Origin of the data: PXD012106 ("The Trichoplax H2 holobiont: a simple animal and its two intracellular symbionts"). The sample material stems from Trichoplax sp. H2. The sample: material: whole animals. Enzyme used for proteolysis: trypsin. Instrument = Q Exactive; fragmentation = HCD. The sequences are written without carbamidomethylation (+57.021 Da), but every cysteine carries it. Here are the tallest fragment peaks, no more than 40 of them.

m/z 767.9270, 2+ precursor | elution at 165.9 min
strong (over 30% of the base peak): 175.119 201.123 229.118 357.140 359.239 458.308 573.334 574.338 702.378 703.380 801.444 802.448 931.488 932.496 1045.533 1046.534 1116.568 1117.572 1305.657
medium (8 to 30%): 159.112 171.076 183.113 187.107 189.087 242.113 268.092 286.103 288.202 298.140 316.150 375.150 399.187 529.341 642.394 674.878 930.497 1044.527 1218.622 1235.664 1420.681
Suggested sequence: SVISYETIKEPLR
Estimated probability: 90%
Elemental formula: C69H115N17O22
Theoretical neutral mass: 1533.8403 Da
Precursor error: -0.5 ppm
Explained intensity: 15%
Backbone bonds with an ion: 5 of 12
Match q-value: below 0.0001
Source protein: ATP synthase subunit gamma (TRIADDRAFT_63188, B3RI33)
Position in protein: 166-178
Neutral mass: 1533.839 Da
Order taken from the database: S1-V2, S4-I8, K9-P11
Interpreted peaks: 159.112 a2 | 175.119 y1 | 187.107 b2 | 288.202 y2 | 642.394 y5 | 674.878 y11 2+ | 1218.622 y10-NH3 | 1235.664 y10
Probable second peptide in the scan: IDSTANEVEDVAIR, 2+, precursor 766.38. Ions: 229.118 b2 | 316.150 b3 | 359.239 y3 | 458.308 y4 | 573.334 y5 | 702.378 y6 | 801.444 y7 | 1044.527 y9